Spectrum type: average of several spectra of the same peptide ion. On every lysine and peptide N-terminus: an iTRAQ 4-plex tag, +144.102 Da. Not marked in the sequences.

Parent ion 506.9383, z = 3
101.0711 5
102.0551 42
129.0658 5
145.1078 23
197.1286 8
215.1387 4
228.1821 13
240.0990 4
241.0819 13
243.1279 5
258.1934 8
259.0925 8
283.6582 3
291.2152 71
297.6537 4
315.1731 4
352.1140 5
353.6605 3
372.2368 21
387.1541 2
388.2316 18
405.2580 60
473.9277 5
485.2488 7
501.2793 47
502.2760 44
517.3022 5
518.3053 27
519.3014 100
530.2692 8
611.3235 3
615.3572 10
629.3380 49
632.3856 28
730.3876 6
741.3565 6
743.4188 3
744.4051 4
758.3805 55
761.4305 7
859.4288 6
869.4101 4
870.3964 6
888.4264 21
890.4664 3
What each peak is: y1 +K (291.2152) | y2 +N (405.2580) | y3 +N (519.3014) | y4 +I (632.3856) | y5 +E (761.4305) | y6 +E (890.4664) | b1 +I (258.1934) | b2 +N (372.2368) | b3 +E (501.2793) | b4 +Q (629.3380) | b5 +E (758.3805) | y2-NH3 (388.2316) | y3-NH3 (502.2760) | y4-NH3 (615.3572) | y5-H2O (743.4188) | y5-NH3 (744.4051) | b4-H2O (611.3235) | b5-NH3 (741.3565) | b6-H2O (869.4101) | b6-NH3 (870.3964) | a5 (730.3876) | int(EE-H2O) (241.0819) | int(EE) (259.0925) | int(EQE) (387.1541) | imm Q (101.0711) | imm E (102.0551) | tag ion (145.1078)
Likeliest peptide: INEQEEINNK (high, 99%)
Modified residues: only the fixed ones
Intensity explained: 82%
Order not shown by the fragments: none

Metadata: The sample derives from Plasmodium falciparum. Ion dissociation was performed by HCD.